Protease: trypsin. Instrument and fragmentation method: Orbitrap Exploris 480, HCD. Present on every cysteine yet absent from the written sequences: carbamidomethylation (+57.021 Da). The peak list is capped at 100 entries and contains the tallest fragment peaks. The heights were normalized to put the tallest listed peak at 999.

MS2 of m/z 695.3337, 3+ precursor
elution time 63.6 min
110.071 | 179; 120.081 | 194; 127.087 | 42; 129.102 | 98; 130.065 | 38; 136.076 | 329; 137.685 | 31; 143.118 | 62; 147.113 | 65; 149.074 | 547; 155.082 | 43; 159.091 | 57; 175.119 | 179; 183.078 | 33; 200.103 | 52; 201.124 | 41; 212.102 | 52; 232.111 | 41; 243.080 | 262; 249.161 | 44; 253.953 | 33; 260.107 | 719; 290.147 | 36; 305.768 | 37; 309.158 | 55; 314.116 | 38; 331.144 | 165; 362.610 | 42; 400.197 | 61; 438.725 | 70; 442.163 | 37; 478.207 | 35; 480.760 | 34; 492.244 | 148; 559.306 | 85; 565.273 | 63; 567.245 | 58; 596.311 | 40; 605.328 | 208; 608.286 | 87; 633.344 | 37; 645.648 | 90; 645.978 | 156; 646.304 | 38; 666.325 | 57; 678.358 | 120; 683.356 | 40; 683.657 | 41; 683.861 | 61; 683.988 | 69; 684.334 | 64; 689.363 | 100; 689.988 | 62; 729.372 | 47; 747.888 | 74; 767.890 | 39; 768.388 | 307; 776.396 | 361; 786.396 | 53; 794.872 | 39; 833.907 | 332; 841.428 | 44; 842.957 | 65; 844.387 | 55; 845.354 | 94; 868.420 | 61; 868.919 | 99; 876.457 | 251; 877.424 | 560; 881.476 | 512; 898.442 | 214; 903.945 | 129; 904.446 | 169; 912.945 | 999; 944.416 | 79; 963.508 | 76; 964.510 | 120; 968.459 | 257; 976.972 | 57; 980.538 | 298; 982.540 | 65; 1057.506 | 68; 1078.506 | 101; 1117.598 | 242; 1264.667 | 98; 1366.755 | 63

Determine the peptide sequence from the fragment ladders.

For the precursor at m/z 695.3337 in charge state 3+, the neutral mass is 2082.979 Da.

In the y series, reading runs from the C-terminus and begins at water plus a proton (19.018):
y1 175.119: +156.101 = R
y2 290.147: +115.028 = D
y4 492.244: +202.097 = possibly A + M, or T + T
y5 605.328: +113.084 = L/I
y6 768.388: +163.060 = Y
y7 881.476: +113.088 = L/I
y8 980.538: +99.062 = V
y9 1117.598: +137.060 = H
y10 1264.667: +147.069 = F
The last y ion falls 819.32 short of MH+, which corresponds to a gap of unknown composition

b ions read from the N-terminal end; the starting point is a proton (1.007):
b2 260.107: +259.100 = possibly C(+57.02) + V, or M + Q
b3 331.144: +71.037 = A

Joining the ladders at b 331.144 and y 1264.667: 489.18 = a gap of unknown composition

So far the sequence reads [259.100 Da]A[489.18 Da]FHVLYL[202.097 Da]DR, with masses in place of the unread parts. Leu and Ile weigh the same, so both are written L.

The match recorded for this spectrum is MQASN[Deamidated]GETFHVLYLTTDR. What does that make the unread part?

MQ weighs 259.099, for the gap of 259.100.
SN[Deamidated]GET weighs 489.171, for the gap of 489.18.
TT weighs 202.095, for the gap of 202.097.
The whole peptide comes to 2082.968 Da, against 2082.979 measured.

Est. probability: 0.99
Matched peaks: 110.07 [imm(H)]; 120.08 [imm(F)]; 136.08 [imm(Y)]; 175.12 [y1]; 200.10 [int QA]; 232.11 [a2]; 243.08 [b2-NH3]; 260.11 [b2]; 290.15 [y2]; 314.12 [b3-NH3]; 331.14 [b3]; 492.24 [y4]; 559.31 [y9 2+]; 605.33 [y5]; 683.36 [y11 2+]; 683.86 [y11 2+ iso1]; 747.89 [y12 2+]; 767.89 [y13-NH3 2+]; 768.39 [y6]; 776.40 [y13 2+]; 833.91 [y14 2+]; 868.42 [y15-H2O 2+]; 868.92 [y15-NH3 2+]; 877.42 [y15 2+]; 881.48 [y7]; 903.95 [y16-H2O 2+]; 904.45 [y16-H2O 2+ iso1]; 912.95 [y16 2+]; 963.51 [y8-NH3]; 968.46 [y17-NH3 2+]; 976.97 [y17 2+]; 980.54 [y8]; 1117.60 [y9]; 1264.67 [y10]